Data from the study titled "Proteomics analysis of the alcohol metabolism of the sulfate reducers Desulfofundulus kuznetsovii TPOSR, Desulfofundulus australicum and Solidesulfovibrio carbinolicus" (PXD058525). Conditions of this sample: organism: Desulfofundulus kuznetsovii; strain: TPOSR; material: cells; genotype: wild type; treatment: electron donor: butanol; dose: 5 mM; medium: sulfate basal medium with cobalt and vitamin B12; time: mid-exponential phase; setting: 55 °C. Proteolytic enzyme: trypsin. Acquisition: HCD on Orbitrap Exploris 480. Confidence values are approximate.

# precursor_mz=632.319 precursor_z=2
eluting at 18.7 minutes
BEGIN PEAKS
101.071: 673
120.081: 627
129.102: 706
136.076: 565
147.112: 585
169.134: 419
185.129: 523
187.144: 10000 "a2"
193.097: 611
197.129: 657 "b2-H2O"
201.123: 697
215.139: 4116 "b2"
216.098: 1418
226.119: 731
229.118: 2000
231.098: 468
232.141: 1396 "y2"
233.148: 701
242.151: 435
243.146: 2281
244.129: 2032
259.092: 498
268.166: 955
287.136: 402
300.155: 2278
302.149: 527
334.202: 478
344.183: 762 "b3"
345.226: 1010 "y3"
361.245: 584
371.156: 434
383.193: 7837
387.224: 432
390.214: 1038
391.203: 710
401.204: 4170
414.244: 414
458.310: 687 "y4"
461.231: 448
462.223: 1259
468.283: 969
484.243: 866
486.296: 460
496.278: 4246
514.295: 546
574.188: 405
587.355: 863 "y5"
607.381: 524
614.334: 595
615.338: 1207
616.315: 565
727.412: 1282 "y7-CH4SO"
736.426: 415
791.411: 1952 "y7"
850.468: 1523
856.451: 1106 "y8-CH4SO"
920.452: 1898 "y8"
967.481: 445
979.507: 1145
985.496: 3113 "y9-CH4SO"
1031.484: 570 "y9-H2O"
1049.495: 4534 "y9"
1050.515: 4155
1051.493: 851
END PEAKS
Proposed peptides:
1. TIEEGM(ox)ELLGR - 0.99
Modified residues: oxidation on M6
Elemental formula: C52H90N14O20S
Matched intensity: 37%
Bonds covered: 7 of 10
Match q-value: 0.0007
Observed mass: 1262.623 Da
Cleavage: one end was not made by the enzyme
Order not fixed by the main ion series: T1-I2, G5-M6, G10-R11